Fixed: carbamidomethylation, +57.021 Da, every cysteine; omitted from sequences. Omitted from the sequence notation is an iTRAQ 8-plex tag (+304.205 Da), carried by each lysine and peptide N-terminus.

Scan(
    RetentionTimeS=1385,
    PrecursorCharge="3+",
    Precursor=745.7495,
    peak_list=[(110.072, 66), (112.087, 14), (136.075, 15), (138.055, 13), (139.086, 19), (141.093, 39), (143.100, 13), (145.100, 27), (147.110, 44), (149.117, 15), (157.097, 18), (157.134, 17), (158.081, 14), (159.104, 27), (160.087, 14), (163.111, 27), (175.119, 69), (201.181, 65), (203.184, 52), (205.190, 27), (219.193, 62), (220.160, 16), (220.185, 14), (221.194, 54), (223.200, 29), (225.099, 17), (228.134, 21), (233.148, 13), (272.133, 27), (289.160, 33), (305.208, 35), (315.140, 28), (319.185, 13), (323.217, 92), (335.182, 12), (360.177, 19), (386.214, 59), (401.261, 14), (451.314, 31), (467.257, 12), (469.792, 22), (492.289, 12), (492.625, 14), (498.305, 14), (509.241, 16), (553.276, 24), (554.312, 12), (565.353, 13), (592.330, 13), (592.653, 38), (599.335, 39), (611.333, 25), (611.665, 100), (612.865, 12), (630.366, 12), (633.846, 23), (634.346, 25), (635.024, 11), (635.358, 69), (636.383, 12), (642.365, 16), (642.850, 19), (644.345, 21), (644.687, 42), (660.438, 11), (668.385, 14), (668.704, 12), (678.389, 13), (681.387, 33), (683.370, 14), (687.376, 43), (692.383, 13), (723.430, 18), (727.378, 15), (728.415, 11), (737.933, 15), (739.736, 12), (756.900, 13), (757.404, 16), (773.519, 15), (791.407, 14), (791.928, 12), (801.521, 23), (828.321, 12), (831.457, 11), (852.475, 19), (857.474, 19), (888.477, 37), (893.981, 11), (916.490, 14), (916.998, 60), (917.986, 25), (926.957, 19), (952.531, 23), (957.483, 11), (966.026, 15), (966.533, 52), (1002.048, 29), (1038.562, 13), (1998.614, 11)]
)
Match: RNIIHGSDSVESANK
Estimated probability: 0.99
Precursor mass error: +1.7 ppm; Explained intensity: 18%; Bonds covered: 9 of 14; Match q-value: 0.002; Cleavage: one end was not made by the enzyme
Peaks accounted for:
- 110.072: Imm-H
- 112.087: Imm-R-NH3
- 401.261: b(4)++
- 451.314: y(1)
- 469.792: b(5)++
- 498.305: b(6)++
- 565.353: y(2)
- 599.335: b(8)++
- 633.846: b(9)-H2O++
- 634.346: b(9)-NH3++
- 642.850: b(9)++
- 660.438: a(3)
- 683.370: b(10)-H2O++
- 692.383: b(10)++
- 723.430: y(4)
- 739.736: precursor-H2O+++
- 756.900: b(11)++
- 757.404: b(11)++ 13C
- 791.407: b(12)-H2O++
- 801.521: b(4)
- 852.475: y(5)
- 1038.562: y(7)

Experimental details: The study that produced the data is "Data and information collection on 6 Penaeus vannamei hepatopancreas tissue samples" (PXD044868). The sample analysed here came from Penaeus vannamei. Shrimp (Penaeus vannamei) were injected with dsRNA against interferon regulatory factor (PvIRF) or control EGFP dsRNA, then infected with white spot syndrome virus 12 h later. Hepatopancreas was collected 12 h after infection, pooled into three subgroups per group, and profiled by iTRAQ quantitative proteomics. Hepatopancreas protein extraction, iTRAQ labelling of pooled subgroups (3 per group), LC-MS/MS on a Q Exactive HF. The sample: material: hepatopancreas; treatment: white spot syndrome virus infection; time: 12 h post infection. Enzyme used for proteolysis: trypsin. What were the spectra measured on? Q Exactive HF.